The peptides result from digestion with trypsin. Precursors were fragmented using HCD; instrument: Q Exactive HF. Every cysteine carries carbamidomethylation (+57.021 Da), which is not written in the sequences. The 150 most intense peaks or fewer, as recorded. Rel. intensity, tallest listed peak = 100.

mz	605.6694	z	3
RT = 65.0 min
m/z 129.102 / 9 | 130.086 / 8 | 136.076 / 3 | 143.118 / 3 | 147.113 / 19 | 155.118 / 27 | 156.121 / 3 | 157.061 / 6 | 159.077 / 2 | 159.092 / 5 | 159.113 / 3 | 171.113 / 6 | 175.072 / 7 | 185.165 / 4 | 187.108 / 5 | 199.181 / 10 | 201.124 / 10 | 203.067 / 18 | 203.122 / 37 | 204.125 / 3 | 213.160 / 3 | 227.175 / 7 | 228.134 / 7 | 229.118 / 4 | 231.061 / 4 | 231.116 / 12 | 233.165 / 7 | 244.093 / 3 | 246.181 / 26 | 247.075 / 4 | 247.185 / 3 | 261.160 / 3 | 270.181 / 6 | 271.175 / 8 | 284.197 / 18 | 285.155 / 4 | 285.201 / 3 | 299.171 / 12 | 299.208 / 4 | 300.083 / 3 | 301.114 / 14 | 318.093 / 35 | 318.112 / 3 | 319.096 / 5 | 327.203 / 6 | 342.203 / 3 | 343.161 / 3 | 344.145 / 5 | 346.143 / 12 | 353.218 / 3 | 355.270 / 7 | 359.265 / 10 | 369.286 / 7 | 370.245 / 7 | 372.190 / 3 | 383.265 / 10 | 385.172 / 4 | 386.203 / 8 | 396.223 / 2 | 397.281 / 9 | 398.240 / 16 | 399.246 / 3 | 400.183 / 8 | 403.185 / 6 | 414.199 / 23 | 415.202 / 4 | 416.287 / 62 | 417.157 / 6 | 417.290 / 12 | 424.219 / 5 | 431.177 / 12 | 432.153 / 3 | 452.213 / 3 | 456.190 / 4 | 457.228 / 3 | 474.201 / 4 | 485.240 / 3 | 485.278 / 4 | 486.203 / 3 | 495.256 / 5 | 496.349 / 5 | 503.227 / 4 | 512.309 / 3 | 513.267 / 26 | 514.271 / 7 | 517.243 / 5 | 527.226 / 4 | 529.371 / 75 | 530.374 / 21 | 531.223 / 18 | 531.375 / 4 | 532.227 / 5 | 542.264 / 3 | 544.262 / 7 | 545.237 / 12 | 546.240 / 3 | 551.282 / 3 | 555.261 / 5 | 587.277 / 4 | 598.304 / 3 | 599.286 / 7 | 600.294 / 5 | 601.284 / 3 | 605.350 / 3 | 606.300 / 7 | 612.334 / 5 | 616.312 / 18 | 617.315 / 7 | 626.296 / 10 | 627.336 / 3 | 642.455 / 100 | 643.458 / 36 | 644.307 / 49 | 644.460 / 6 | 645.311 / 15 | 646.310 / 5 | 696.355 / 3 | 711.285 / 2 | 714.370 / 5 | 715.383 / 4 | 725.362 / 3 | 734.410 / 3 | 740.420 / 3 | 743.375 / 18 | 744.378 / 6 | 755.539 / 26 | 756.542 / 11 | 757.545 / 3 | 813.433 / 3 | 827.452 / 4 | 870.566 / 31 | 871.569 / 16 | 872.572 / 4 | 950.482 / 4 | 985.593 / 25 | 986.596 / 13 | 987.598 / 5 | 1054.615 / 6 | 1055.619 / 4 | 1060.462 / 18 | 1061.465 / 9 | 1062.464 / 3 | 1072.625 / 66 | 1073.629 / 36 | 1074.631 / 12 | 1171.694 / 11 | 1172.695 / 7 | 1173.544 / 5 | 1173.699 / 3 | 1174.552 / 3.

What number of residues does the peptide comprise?
Length: 18 residues.

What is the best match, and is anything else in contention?
1. VMDAGGLVSDDIIIGLVK (prob. 99%)

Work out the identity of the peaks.
147.11,y1
246.18,y2
359.27,y3
416.29,y4
529.37,y5
642.46,y6
755.54,y7
870.57,y8
985.59,y9
1072.63,y10
1171.69,y11
231.12,b2
346.14,b3
474.20,b5
531.22,b6
644.31,b7
743.38,b8
1060.46,b11
1173.54,b12
129.10,y1-H2O
130.09,y1-NH3
1054.62,y10-H2O
456.19,b5-H2O
626.30,b7-H2O
725.36,b8-H2O
203.12,a2
503.23,a6
616.31,a7
715.38,a8
143.12,int(GL-CO)
159.11,int(VS-CO)
171.11,int(GL)
175.07,int(SD-CO)
185.17,int(LV-CO)
187.11,int(VS)
199.18,int(II-CO)
201.12,int(DI-CO)
203.07,int(SD)
213.16,int(LV)
227.18,int(II)
228.13,int(GGL)
229.12,int(DI)
231.06,int(DD)
244.09,int(DAG)
247.08,int(MD)
270.18,int(GLV)
284.20,int(IIG)
299.17,int(AGGL)
300.08,int(SDD-H2O)
301.11,int(DAGG)
318.09,int(SDD)
318.11,int(MDA)
327.20,int(GGLV)
342.20,int(DII)
344.15,int(DDI)
383.27,int(IGLV)
397.28,int(IIIG)
431.18,int(SDDI)
457.23,int(DDII)
204.13,a2 M+1
247.19,y2 M+1
285.20,int(IIG) M+1
319.10,int(SDD) M+1
417.29,y4 M+1
530.37,y5 M+1
531.38,y5 M+2
532.23,b6 M+1
617.32,a7 M+1
643.46,y6 M+1
644.46,y6 M+2
645.31,b7 M+1
646.31,b7 M+2
744.38,b8 M+1
756.54,y7 M+1
757.55,y7 M+2
871.57,y8 M+1
872.57,y8 M+2
986.60,y9 M+1
987.60,y9 M+2
1055.62,y10-H2O M+1
1061.47,b11 M+1
1062.46,b11 M+2
1073.63,y10 M+1
1074.63,y10 M+2
1172.70,y11 M+1
1173.70,y11 M+2
1174.55,b12 M+1